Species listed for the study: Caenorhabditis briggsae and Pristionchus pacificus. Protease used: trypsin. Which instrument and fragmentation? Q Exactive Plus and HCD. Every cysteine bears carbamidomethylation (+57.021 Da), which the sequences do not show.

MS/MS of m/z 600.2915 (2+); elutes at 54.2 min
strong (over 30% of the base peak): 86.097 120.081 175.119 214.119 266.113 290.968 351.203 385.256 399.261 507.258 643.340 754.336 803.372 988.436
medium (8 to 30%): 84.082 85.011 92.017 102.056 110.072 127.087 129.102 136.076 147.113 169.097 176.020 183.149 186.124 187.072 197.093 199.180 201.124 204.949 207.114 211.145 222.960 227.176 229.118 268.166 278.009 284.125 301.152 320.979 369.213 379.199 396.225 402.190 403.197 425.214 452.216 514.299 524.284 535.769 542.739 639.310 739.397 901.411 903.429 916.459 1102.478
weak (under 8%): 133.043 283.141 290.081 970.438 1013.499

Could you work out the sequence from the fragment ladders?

The 2+ precursor ion, m/z 600.2915, has neutral mass 1198.568 Da.

y ladder, starting at 19.018 for water plus a proton, read from the C-terminus:
y1 175.119: +156.101 = R
y3 385.256: +210.137 = tentatively L/I + P, order unknown
y4 514.299: +129.043 = E
y5 643.340: +129.041 = E
y6 803.372: +160.032 = C(+57.02)
y7 916.459: +113.087 = L/I
Beyond the last y ion, up to the whole peptide (MH+): 283.12 = tentatively P + W, order unknown

From a start of one proton (1.007), the b ions read from the N-terminal end:
b 187.072: +186.065 = tentatively W, or A + D, or E + G, order unknown
b 284.125: +97.053 = P

Together the steps give <gap 186.065>PLCEE<gap 210.137>R, with each open stretch written as its mass. Read L as L or I.

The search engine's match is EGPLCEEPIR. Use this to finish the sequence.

EG accounts for the 186.065 gap (calc. 186.064).
PI accounts for the 210.137 gap (calc. 210.137).
Its calculated mass is 1198.565 Da, and the precursor gives 1198.568.

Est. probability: 0.99
Marked peaks:
  86.097 immonium L/I
  102.056 a1+
  133.043 immonium C(cam)
  175.119 y1+
  183.149 int(PL-CO)
  187.072 b2+
  211.145 int(PL)
  266.113 b3-H2O+
  268.166 int(GPL)
  284.125 b3+
  290.081 int(CE)
  379.199 b4-H2O+
  385.256 y3+
  402.190 y6++
  507.258 y8++
  514.299 y4+
  535.769 y9++
  643.340 y5+
  803.372 y6+
  916.459 y7+